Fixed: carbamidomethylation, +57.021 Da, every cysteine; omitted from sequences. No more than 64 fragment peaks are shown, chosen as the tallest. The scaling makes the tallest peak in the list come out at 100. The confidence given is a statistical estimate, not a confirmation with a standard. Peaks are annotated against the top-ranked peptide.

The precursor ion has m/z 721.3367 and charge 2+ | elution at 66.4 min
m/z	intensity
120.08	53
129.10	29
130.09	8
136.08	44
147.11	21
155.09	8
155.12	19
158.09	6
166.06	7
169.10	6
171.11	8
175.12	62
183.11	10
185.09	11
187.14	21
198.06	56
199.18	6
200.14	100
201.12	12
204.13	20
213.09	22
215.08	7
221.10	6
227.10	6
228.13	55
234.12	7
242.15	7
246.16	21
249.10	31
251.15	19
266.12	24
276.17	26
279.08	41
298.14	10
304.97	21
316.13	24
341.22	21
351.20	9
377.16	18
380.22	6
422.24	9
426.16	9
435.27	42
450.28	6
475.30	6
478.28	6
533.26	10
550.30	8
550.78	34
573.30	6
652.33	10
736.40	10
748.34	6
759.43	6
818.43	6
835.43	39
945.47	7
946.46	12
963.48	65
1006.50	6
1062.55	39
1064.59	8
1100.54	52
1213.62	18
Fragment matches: 120.08: immonium F | 279.08: b2 | 1062.55: y10 | 129.10: y1-H2O | 316.13: b3-CH4SO | 147.11: y1 | 204.13: y2 | 652.33: y6 | 351.20: y3 | 422.24: y4 | 130.09: y1-NH3 | 215.08: b2-CH4SO | 818.43: y8-H2O | 573.30: y11-H2O(2+)
Peptide call: MM[+15.9949]TPEALTEAFGK [low, 60%] or M[+15.9949]MTPEALTEAFGK [low, 40%]
The doubt is over which residue is modified.
Precursor neutral mass: 1440.659 Da
Apparently also in the isolation window: NLLHQDAVDLFR/2 at m/z 720.88, with 175.12: y1 | 228.13: b2 | 341.22: b3 | 435.27: y3 | 550.30: y4 | 835.43: y7 | 1006.50: b9 | 1100.54: y9

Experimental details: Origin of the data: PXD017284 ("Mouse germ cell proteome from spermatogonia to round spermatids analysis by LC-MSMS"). Species: Mus musculus. The sample: material: male germ cells; fraction: fraction 3. Proteolysis was carried out with trypsin. MS2 spectra: HCD, acquired on Q Exactive HF.